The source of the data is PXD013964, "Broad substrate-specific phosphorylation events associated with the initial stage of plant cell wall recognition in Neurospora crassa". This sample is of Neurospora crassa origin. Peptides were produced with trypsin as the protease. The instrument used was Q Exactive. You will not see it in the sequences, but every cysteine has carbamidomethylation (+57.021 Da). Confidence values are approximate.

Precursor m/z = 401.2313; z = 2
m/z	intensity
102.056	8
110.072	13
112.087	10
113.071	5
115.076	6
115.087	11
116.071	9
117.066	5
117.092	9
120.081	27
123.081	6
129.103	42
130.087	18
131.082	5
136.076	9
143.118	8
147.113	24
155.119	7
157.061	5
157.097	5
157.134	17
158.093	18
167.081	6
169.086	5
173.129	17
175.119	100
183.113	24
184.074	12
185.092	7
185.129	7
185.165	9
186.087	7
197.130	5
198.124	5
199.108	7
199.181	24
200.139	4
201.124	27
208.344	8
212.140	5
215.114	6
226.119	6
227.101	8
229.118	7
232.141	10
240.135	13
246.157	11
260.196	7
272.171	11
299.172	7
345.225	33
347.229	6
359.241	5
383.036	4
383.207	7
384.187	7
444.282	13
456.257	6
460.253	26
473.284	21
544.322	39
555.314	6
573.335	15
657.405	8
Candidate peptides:
  GSLANLAR, firm, 99%
Mods: none | Mass error: -3.0 ppm | Matched intensity: 30% | Cleavages seen: 6 of 7 | Protein's organism: Neurospora crassa | Neutral mass: 800.448 Da
Fragment annotation: 112.087 imm R-NH3; 117.066 a2; 158.093 y1-NH3; 175.119 y1; 240.135 b3-H2O; 246.157 y2; 299.172 internal-LAN; 359.241 y3; 456.257 y4-NH3; 473.284 y4; 544.322 y5; 657.405 y6